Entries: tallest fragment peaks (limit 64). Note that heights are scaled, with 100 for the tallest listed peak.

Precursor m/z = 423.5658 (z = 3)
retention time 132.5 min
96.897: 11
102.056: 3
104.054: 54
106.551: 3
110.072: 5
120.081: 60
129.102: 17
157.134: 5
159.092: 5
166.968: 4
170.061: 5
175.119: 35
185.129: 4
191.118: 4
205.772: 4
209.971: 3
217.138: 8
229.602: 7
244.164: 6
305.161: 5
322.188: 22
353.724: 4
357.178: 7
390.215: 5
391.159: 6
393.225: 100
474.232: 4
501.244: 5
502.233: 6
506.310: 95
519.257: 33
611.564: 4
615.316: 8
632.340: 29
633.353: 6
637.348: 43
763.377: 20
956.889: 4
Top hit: KFNELMIAFR (confidence 99%)
Mods: none
Formula: C59H93N15O14S
Calculated monoisotopic mass: 1267.6747 Da
Mass error: +0.7 ppm
Share of listed intensity explained: 84%
Cleavages seen: 7 of 9
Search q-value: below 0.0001
Protein match: NADPH-dependent 3-demethoxyubiquinone 3-hydroxylase, mitochondrial (Coq7, P97478)
Location: 96-105
Species: Mus musculus
Order not fixed by the main ion series: K1-N3
Matched peaks:
96.897: 11 none
102.056: 3 Imm-E
104.054: 54 Imm-M
106.551: 3 none
110.072: 5 none
120.081: 60 Imm-F
129.102: 17 none
157.134: 5 int IA-CO
159.092: 5 none
166.968: 4 none
170.061: 5 none
175.119: 35 y1
185.129: 4 int IA
191.118: 4 none
205.772: 4 none
209.971: 3 none
217.138: 8 none
229.602: 7 none
244.164: 6 none
305.161: 5 y2-NH3
322.188: 22 y2
353.724: 4 none
357.178: 7 int NEL
390.215: 5 b3
391.159: 6 int FNE
393.225: 100 y3
474.232: 4 none
501.244: 5 b4-H2O
502.233: 6 b4-NH3
506.310: 95 y4
519.257: 33 b4
611.564: 4 none
615.316: 8 b5-NH3
632.340: 29 b5
633.353: 6 none
637.348: 43 y5
763.377: 20 b6
956.889: 4 none

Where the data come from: Source organism: Mus musculus. Experimental condition: material: primary hepatocytes; genotype: liver-specific Cluh knockout. The protein sample was treated with trypsin for digestion. Instrument: Q Exactive; fragmentation: HCD.